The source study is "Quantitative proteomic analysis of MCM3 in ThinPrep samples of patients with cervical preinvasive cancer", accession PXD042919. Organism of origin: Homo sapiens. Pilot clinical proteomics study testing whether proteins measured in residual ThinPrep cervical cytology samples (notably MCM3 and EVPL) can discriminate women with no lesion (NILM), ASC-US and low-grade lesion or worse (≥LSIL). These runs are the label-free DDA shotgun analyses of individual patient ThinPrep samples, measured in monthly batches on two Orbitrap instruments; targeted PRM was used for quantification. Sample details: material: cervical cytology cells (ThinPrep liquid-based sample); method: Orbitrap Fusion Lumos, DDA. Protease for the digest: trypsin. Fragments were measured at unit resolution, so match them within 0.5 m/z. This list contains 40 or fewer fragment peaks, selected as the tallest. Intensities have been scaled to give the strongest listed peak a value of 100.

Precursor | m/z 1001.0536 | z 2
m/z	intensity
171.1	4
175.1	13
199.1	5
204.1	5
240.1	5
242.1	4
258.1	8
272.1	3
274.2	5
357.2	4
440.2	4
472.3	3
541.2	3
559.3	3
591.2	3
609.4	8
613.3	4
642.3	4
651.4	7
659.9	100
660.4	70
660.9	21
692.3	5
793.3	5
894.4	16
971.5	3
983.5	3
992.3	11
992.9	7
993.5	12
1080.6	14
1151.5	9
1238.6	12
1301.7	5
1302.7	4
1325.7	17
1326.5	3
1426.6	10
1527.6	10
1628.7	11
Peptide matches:
1) VVLQQDPQQAREHALLR	0.90
Precursor mass error: +0.5 ppm; Share of listed intensity explained: 40%; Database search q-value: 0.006; Protein match: Periplakin (PPL, O60437); Residues: 1447-1463; Organism: Homo sapiens; Neutral mass: 2000.093 Da; Stretches of unproven order: L3-Q4, Q5-D6, P7-A10, R11-E12, A14-L16
Peak labels: 175.1 (y(1) +R), 472.3 (y(4) +ALL), 609.4 (y(5) +H), 894.4 (y(7) +RE), 659.9 (y(11)++), 199.1 (b(2) +VV), 440.2 (b(4) +LQ), 591.2 (y(5)-H2O), 1301.7 (y(11)-NH3), 171.1 (a(2)), 992.3 (precursor-H2O++), 1302.7 (y(11)-NH3 isotope)